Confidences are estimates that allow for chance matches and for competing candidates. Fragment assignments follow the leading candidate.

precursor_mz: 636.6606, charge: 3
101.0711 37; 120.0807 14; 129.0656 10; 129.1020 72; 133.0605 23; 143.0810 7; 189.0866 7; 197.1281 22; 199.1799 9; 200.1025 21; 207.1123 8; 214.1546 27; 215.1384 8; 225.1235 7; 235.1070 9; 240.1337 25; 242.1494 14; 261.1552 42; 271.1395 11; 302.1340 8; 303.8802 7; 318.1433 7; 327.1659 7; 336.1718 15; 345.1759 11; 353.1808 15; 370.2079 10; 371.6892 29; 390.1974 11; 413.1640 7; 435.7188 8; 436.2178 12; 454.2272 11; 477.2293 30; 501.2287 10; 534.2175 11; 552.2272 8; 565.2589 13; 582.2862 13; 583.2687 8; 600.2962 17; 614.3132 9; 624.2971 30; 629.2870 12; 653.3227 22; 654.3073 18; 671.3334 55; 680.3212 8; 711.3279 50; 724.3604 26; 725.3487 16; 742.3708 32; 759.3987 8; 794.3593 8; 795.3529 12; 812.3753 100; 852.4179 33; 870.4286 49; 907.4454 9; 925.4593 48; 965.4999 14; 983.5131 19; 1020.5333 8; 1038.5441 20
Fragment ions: 133.0605 [y1], 261.1552 [y2], 390.1974 [y3], 477.2293 [y4], 624.2971 [y5], 711.3279 [y6], 812.3753 [y7], 925.4593 [y8], 1038.5441 [y9], 242.1494 [b2], 370.2079 [b3], 600.2962 [b5], 671.3334 [b6], 742.3708 [b7], 870.4286 [b8], 983.5131 [b9], 794.3593 [y7-H2O], 795.3529 [y7-NH3], 907.4454 [y8-H2O], 1020.5333 [y9-H2O], 225.1235 [b2-NH3], 353.1808 [b3-NH3], 454.2272 [b4-NH3], 582.2862 [b5-H2O], 583.2687 [b5-NH3], 653.3227 [b6-H2O], 654.3073 [b6-NH3], 724.3604 [b7-H2O], 725.3487 [b7-NH3], 852.4179 [b8-H2O], 965.4999 [b9-H2O], 101.0711 [a1], 214.1546 [a2], 143.0810 [int(AA)], 189.0866 [int(TS)], 197.1281 [int(LT-H2O)], 200.1025 [int(AQ)], 207.1123 [int(SF-CO)], 215.1384 [int(LT)], 235.1070 [int(SF)], 271.1395 [int(AAQ)], 302.1340 [int(TEA)], 327.1659 [int(SEK-H2O)], 345.1759 [int(SEK)], 120.0807 [immonium F]
Sequences that fit:
1. QIQTEAAQLLTSFSEKN (secure)
Modified residues: none | Molecular formula: C82H134N22O30 | Precursor mass error: -1.9 ppm | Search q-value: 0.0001 | Source protein: Regulator of microtubule dynamics protein 1 (RMDN1, Q96DB5) | Residues: 298-314 | Species: Homo sapiens | Residues whose order the peaks leave open: Q1-I2, T4-E5

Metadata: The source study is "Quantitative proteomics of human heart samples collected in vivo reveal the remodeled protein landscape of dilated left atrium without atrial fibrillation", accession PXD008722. The biological source of the sample is Homo sapiens. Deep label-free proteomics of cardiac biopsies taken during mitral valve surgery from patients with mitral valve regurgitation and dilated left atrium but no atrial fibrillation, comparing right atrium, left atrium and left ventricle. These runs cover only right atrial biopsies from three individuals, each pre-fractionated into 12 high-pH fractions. Sample conditions: material: right atrium biopsy; clinical group: mitral valve regurgitation; fraction: 12. Cleaved with trypsin. Acquired on Q Exactive with HCD.